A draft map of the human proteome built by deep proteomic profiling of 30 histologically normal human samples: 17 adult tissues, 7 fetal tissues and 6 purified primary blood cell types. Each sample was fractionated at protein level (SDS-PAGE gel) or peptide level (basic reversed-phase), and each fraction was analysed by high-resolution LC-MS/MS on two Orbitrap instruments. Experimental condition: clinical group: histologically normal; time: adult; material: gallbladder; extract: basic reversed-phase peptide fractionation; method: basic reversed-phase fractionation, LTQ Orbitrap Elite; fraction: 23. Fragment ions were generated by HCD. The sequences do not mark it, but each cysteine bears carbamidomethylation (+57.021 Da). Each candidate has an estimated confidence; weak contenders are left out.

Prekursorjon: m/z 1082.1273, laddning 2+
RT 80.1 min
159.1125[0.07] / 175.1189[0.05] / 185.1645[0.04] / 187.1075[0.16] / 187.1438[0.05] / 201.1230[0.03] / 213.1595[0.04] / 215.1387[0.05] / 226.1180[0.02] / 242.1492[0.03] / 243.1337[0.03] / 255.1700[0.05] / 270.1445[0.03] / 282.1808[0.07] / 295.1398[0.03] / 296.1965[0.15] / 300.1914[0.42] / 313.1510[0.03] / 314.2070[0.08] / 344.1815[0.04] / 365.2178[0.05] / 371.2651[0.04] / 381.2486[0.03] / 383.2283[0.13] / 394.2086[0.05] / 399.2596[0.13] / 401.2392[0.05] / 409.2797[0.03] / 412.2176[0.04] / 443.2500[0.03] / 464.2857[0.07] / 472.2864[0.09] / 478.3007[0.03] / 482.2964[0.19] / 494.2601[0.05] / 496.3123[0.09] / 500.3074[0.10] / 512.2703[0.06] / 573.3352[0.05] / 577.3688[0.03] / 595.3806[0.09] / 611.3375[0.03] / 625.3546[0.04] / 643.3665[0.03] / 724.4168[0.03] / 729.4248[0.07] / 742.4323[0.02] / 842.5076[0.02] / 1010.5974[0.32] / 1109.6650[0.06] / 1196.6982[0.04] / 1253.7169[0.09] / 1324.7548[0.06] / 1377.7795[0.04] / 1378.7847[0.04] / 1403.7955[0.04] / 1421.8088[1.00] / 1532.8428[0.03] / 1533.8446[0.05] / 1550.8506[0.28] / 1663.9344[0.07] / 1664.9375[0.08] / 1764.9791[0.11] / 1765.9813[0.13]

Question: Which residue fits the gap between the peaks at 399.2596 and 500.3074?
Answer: That is a gap of 101.0478, so it matches threonine (T) (residue mass 101.0477).

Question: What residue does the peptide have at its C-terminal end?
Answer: R (arginine).

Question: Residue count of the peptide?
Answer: 22 amino acid residues.

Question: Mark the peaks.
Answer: 159.1125 a2; 175.1189 y1; 185.1645 internal VL-CO; 187.1075 b2; 187.1438 internal TI-CO; 201.1230 internal VT; 213.1595 internal VL; 215.1387 internal TI; 226.1180 internal PAG; 242.1492 internal ALG; 243.1337 internal IE; 282.1808 b3-H2O; 296.1965 internal LVT-H2O; 300.1914 b3; 313.1510 internal PAGS; 314.2070 internal LVT; 344.1815 internal TIE; 371.2651 a4; 381.2486 b4-H2O; 399.2596 b4; 412.2176 internal PAGSV; 443.2500 internal VTIE; 472.2864 y4; 482.2964 b5-H2O; 500.3074 b5; 573.3352 y5; 595.3806 b6-H2O; 724.4168 b7-H2O; 729.4248 y7; 742.4323 b7; 842.5076 y8; 1010.5974 y10; 1109.6650 y11; 1196.6982 y12; 1253.7169 y13; 1324.7548 y14; 1403.7955 y15-H2O; 1421.8088 y15; 1532.8428 y16-H2O; 1533.8446 y16-H2O isotope; 1550.8506 y16; 1663.9344 y17; 1664.9375 y17 isotope; 1764.9791 y18; 1765.9813 y18 isotope

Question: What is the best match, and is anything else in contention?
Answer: SVLVTIEPAGSVPALGVTPTVR
Probability correct: 99%